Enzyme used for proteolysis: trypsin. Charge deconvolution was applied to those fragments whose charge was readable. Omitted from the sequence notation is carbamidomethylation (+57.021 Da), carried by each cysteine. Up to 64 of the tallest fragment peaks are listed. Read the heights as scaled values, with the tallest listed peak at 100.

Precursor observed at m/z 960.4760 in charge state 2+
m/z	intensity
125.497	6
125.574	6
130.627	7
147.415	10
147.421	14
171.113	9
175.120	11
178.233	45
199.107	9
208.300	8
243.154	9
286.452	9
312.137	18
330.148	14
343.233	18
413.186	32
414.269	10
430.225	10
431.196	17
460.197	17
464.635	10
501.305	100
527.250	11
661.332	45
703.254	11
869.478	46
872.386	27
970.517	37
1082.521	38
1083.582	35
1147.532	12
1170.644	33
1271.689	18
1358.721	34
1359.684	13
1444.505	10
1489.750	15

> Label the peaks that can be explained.
a2 (171.113) | b2 (199.107) | b3-H2O (312.137) | b3 (330.148) | y3 (343.233) | b4-H2O (413.186) | y4 (414.269) | b4 (431.196) | int(PETQA) (527.250) | y8 (869.478) | y9 (970.517) | y11 (1170.644) | y12 (1271.689) | y13 (1358.721) | y14 (1489.750)

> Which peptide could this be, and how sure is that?
TPMTMSTSITPETQAPVK
Match confidence: 99%

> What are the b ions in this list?
b2, b3 and b4.